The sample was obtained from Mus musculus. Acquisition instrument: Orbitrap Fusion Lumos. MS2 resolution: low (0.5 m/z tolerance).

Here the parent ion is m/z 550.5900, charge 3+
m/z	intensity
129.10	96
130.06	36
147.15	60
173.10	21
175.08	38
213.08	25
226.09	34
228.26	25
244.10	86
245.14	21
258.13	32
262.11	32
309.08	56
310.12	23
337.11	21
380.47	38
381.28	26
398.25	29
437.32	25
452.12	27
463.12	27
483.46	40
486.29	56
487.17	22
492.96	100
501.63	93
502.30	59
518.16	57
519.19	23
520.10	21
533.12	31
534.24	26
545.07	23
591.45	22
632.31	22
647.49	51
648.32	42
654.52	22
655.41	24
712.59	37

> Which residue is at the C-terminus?
Lysine [K].

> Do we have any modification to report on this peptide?
Yes. Modification list: phosphorylation on S3.

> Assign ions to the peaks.
y1-H2O+: 129.10
y1+: 147.15
b3++: 213.08
y2-H2O+: 226.09
y2+: 244.10
b2+: 258.13
y8+++: 309.08
y7++: 398.25
y8++: 463.12
precursor-H3PO4+++: 518.16
b10++: 591.45

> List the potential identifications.
KES(ph)DGEEGRLPQPK (99%)

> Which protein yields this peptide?
Microtubule cross-linking factor 1 (Mtcl1, Q3UHU5), residues 746 to 759.

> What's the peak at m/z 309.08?
m/z: 309.08 | Ion: y8+++ | Description: the last 8 residues (EGRLPQPK), charge 3+

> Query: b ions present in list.
b2, b3 and b10.

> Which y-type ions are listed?
y1, y2, y7 and y8.